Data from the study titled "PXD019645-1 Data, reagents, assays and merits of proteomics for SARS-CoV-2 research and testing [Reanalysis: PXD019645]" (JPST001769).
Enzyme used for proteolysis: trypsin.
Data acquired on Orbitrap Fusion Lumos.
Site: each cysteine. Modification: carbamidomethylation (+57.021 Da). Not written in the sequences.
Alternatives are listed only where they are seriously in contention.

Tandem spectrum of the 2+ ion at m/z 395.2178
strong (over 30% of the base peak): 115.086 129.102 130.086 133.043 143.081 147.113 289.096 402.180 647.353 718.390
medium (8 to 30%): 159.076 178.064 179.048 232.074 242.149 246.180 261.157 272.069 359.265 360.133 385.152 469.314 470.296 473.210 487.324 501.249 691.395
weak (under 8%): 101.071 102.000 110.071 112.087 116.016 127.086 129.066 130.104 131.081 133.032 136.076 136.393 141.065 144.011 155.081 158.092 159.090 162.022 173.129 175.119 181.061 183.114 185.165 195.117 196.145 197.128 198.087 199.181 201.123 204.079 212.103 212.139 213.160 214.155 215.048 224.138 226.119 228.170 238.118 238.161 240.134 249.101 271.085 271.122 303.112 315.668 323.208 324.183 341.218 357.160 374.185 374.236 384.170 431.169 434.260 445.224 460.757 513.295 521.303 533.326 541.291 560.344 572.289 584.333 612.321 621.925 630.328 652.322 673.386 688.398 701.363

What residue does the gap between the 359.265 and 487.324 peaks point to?
The peaks are 128.059 apart, matching glutamine (Q) with residue mass 128.059.

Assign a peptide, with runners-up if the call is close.
AACQLVK, probability 0.99

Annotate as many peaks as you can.
immonium Q = 101.071; a2 = 115.086; y1-H2O = 129.102; y1-NH3 = 130.086; y1-H2O isotope = 130.104; immonium C(cam) = 133.043; b2 = 143.081; y1 = 147.113; int LV-CO = 185.165; int AC-CO = 204.079; int LV = 213.160; int QL-CO = 214.155; y2-H2O = 228.170; int AC = 232.074; int QL = 242.149; y2 = 246.180; int CQ = 289.096; b3 = 303.112; y5-NH3 2+ = 315.668; y5 2+ = 324.183; int QLV = 341.218; y3 = 359.265; int ACQ = 360.133; int CQL = 402.180; b4 = 431.169; y4-H2O = 469.314; y4-NH3 = 470.296; y4 = 487.324; int CQLV = 501.249; y5-NH3 = 630.328; y5 = 647.353; y6-NH3 = 701.363; y6 = 718.390

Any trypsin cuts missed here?
No.